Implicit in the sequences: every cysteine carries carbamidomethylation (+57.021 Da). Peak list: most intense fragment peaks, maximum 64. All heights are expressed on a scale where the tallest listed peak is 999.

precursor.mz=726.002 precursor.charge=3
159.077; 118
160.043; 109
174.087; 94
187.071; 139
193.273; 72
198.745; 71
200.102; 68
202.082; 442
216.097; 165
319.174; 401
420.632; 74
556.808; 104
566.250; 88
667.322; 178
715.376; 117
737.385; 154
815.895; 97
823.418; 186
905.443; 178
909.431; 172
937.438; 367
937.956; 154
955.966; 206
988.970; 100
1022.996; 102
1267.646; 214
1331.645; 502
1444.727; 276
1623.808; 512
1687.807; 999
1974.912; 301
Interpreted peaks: y(3) (319.174), y(7) (715.376), y(12) (1331.645), y(13) (1444.727), y(15)^2+ (815.895), y(16) (1687.807), y(18)^2+ (937.438), y(19) (1974.912), b(2) (202.082), y(12)-CH4SO (1267.646), y(16)-CH4SO (1623.808), y(18)-CH4SO^2+ (905.443), a(2) (174.087), int. TG (159.077), int. GE (187.071), int. NT (216.097)
Peptide matches:
- SNTGEGGELPSRM(+15.99)EPLADGSR, probable, 90%
Mods: oxidation on M13; Monoisotopic mass: 2174.9862 Da; Share of listed intensity explained: 73%; Bonds covered: 8 of 20; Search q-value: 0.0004; Neutral mass: 2174.984 Da; Residues whose order the peaks leave open: S1-N2, G4-E5, G7-E8, P10-E14, P15-D18, G19-R21

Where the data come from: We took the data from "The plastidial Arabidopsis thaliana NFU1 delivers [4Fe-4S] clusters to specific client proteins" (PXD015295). This sample is of Arabidopsis thaliana origin. Sample details: material: seedlings; time: 14 days; extract: anti-GFP co-immunoprecipitate. The peptides result from digestion with trypsin. Acquired on Q Exactive. Fragment m/z values are singly charged equivalents where a charge could be assigned, and as recorded otherwise.